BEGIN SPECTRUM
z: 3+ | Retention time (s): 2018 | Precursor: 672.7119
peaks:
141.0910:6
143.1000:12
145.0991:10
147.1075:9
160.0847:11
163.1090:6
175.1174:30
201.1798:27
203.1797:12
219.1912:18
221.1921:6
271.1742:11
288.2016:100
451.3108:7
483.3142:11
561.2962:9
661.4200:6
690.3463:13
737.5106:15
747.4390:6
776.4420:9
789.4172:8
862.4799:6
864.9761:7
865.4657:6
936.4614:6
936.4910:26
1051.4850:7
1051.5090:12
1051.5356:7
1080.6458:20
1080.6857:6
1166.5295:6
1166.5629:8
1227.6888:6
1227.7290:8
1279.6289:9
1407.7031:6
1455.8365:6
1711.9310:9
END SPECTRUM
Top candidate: [+304.2054]-K[+304.2054]LDDFVETGDIR
Reliability: near certain
Molecular formula: C75[13C]14H146N22[15N]2O28
Monoisotopic mass: 2015.1149 Da
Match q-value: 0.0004
From protein: Lysosome membrane protein 2 (Scarb2, O35114)
Organism: Mus musculus
Observed mass: 2015.114 Da
Stretches of unproven order: T8-D10
Identified fragments:
175.12	y1
288.20	y2
561.30	y5
690.35	y6
789.42	y7
936.49	y8
1051.51	y9
1166.53	y10
1279.63	y11
737.51	b1
483.31	b3 2+
1080.65	b4
1227.73	b5
1455.84	b7
864.98	b10 2+
271.17	y2-NH3
1711.93	b10-NH3

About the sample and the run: The sample originates from Mus musculus. Sample conditions: material: cultured fibroblast cells; time: 24 h treatment; medium: DMEM with 10% fetal bovine serum; mixed in run: normal NIH-3T3 and Ras-transformed NIH-3T3 cells treated with vehicle (DMSO), geldanamycin, PU-H71 or pochoxime A. The digestion used trypsin. Data were collected on TripleTOF 5600.